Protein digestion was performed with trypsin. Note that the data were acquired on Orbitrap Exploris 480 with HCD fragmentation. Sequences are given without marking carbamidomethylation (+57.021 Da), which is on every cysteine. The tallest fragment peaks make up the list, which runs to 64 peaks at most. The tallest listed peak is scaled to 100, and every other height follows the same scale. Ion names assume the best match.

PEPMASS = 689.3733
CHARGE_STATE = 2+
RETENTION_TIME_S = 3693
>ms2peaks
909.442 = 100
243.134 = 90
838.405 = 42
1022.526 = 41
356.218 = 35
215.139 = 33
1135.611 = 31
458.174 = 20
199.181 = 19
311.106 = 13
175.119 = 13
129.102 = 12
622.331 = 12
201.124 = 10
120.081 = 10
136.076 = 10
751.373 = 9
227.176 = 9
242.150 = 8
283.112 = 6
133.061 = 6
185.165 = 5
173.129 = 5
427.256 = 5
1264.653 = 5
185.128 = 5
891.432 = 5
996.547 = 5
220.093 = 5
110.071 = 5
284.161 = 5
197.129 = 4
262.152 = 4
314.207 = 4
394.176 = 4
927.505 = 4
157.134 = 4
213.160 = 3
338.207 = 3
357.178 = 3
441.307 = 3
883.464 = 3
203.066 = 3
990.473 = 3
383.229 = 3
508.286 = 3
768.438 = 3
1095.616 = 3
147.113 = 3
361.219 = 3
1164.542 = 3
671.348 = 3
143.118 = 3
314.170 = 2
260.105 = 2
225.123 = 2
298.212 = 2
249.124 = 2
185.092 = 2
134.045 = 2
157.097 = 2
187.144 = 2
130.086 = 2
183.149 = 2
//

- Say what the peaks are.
  175.119 is y1; 262.152 is y2; 361.219 is y3; 508.286 is y4; 622.331 is y5; 751.373 is y6; 838.405 is y7; 909.442 is y8; 1022.526 is y9; 1135.611 is y10; 1264.653 is y11; 243.134 is b2; 356.218 is b3; 891.432 is y8-18; 225.123 is b2-18; 338.207 is b3-18; 215.139 is a2; 157.134 is internal-IA-28; 185.128 is internal-IA; 199.181 is internal-LI-28; 227.176 is internal-LI; 298.212 is internal-LIA; 427.256 is internal-ELIA; 120.081 is imm. F

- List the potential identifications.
  1. IELIASENFVSR, high, 99%

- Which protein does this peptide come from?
  Serine hydroxymethyltransferase (glyA, A0A857DN11), residues 30 to 41.

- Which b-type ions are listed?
  b2 and b3.